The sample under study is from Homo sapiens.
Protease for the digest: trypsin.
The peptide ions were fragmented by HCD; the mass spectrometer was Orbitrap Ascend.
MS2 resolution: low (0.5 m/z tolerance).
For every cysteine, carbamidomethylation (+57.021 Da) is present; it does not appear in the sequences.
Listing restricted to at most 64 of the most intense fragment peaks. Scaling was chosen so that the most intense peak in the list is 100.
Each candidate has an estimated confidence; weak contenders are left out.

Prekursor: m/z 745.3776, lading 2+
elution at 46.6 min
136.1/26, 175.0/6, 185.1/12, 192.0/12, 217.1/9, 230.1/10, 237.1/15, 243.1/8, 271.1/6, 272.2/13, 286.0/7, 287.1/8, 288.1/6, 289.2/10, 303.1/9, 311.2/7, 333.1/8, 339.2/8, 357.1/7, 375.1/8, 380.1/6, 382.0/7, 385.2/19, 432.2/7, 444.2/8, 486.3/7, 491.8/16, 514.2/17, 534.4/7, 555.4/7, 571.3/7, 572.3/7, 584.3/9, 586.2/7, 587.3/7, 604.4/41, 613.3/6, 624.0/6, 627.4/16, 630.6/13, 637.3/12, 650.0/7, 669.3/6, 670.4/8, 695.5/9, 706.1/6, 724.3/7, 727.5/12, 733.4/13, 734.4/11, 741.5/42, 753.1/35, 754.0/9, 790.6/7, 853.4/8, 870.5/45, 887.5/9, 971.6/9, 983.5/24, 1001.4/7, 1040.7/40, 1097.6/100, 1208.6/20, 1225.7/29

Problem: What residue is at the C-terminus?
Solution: It is arginine (R).

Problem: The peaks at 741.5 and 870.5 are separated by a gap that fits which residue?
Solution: Observed 129.0, residue mass 129.0, matched to glutamate (E).

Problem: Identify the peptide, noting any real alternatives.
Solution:
* YTQGGLENLELSR(+10) 99%

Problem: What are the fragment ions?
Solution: y1 (185.1); a2 (237.1); y2 (272.2); b3-H2O (375.1); y3 (385.2); b4-H2O (432.2); y4 (514.2); y11-H2O(2+) (604.4); y11(2+) (613.3); y5 (627.4); y6-NH3 (724.3); y6 (741.5); y7-NH3 (853.4); y7 (870.5); y8 (983.5); y9 (1040.7); y10 (1097.6); y11-NH3 (1208.6); y11 (1225.7)

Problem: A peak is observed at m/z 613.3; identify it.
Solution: The peak at m/z 613.3 belongs to y11(2+), i.e. the last 11 residues (QGGLENLELSR), charge 2+.

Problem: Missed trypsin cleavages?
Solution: Missed cleavages: none.